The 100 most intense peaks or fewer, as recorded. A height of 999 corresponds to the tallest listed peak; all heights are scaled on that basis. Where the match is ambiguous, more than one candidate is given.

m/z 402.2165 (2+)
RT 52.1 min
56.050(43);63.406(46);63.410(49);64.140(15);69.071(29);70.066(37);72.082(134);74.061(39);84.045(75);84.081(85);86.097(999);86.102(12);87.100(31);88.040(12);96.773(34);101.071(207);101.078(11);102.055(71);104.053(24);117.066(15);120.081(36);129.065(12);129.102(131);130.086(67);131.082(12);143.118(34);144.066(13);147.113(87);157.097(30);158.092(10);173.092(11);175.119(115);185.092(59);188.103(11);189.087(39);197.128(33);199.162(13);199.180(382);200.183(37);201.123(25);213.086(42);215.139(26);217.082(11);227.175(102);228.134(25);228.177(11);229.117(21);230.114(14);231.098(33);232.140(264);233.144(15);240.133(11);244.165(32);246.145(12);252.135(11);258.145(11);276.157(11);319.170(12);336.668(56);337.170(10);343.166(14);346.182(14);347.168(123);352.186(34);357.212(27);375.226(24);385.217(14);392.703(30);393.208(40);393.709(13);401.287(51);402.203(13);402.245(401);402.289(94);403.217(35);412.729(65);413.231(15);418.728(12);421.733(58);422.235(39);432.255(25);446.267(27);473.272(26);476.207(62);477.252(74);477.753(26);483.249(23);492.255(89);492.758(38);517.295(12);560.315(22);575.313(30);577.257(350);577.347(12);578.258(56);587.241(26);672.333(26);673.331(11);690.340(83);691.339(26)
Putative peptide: ILTEN[+0.9840]GR
Reliability: probable, 90%
Other possibilities: LLTDEGR [unlikely, 5%]
PTMs: deamidation on N5 | Formula: C33H58N10O13 | Calculated mass: 802.4185 Da | Mass error: -0.0 ppm | Share of listed intensity explained: 52% | Bonds covered: 6 of 6 | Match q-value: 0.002 | Measured neutral mass: 802.418 Da | Residues the ladder does not order: none
Peaks accounted for, assuming the first:
74.061 → imm(T)
84.045 → imm(E-H2O)
86.097 → imm(L/I)
87.100 → imm(L/I) 13C
102.055 → imm(E)
158.092 → y1-NH3+
175.119 → y1+
197.128 → internal-LT-H2O
199.180 → a2+
200.183 → a2+ 13C
213.086 → internal-TE-H2O
215.139 → internal-LT
227.175 → b2+
228.177 → b2+ 13C
231.098 → internal-TE
232.140 → y2+
233.144 → y2+ 13C
336.668 → y6-H2O++
337.170 → y6-H2O++ 13C
347.168 → y3+
393.208 → precursor-H2O++
393.709 → precursor-H2O++ 13C
476.207 → y4+
577.257 → y5+
578.258 → y5+ 13C
672.333 → y6-H2O+
673.331 → y6-H2O+ 13C
690.340 → y6+
691.339 → y6+ 13C

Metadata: Sample conditions: organism: Synechococcus; treatment: cyanophage infection. Digestion: trypsin. Spectra were recorded on Q Exactive using HCD fragmentation.